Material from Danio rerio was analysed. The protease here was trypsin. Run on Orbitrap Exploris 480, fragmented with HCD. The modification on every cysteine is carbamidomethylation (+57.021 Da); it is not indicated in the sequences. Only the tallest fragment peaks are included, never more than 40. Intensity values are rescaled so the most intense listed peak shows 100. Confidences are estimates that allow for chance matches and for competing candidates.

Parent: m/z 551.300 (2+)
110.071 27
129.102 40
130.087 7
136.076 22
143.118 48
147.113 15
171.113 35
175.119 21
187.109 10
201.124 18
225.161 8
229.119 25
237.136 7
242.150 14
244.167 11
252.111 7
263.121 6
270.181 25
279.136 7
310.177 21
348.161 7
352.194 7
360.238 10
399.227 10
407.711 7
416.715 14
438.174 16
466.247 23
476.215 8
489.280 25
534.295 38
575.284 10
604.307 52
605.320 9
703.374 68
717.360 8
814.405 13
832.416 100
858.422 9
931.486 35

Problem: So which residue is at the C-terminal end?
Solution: K, lysine.

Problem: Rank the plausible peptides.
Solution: GLVEVDEGRK
ID confidence: 0.99

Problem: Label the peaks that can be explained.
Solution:
y1-H2O	129.102
y1-NH3	130.087
a2	143.118
y1	147.113
b2	171.113
int. VE-CO	201.124
int. VE	229.119
b3	270.181
y6++	352.194
y3	360.238
b4	399.227
y7-H2O++	407.711
y7++	416.715
y8++	466.247
y4	489.280
y5	604.307
y6	703.374
y7-H2O	814.405
y7	832.416
y8	931.486

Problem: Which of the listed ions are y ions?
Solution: y1, y3, y4, y5, y6, y7 and y8.